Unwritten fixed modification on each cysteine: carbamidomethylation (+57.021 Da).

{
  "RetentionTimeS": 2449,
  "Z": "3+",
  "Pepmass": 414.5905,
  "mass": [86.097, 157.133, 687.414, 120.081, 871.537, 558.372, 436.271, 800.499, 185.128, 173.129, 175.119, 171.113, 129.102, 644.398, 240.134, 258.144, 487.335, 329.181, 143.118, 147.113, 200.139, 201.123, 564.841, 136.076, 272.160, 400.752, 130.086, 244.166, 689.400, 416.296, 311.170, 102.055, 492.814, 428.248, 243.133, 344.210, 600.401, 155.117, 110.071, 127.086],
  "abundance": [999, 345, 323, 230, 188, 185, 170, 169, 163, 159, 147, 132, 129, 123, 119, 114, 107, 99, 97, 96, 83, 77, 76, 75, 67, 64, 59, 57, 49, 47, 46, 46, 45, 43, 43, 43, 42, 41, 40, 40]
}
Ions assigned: 175.12 y1 +R | 416.30 y3 +LK | 487.34 y4 +A | 558.37 y5 +A | 687.41 y6 +E | 344.21 y6^2+ | 800.50 y7 +I | 400.75 y7^2+ | 871.54 y8 +A | 436.27 y8^2+ | 492.81 y9^2+ +I | 564.84 y11^2+ +GS | 171.11 b2 +LG | 258.14 b3 +S | 200.14 y3-NH3^2+ | 240.13 b3-H2O | 143.12 a2 | 157.13 internal IA-CO | 173.13 internal SI-CO | 185.13 internal IA | 201.12 internal SI | 243.13 internal IE | 272.16 internal SIA | 329.18 internal GSIA | 86.10 Imm-L/I | 102.06 Imm-E
Sequences that fit: {"LGSIAIEAALKR": "99%"}
Chemical formula: C55H100N16O16 | Bond coverage: 10 of 11 | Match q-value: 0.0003 | Observed mass: 1240.750 Da | Stretches of unproven order: L10-K11

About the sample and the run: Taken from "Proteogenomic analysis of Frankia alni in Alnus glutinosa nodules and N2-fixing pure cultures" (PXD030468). Proteogenomic comparison of the nitrogen-fixing actinobacterium Frankia alni in symbiosis (Alnus glutinosa root nodules, 21 days after inoculation) with nitrogen-replete pure cultures grown on propionate and ammonium. Proteins were quantified by spectral counting to find those more or less abundant in nodules. Protein cleavage by trypsin. Spectra from Q Exactive HF.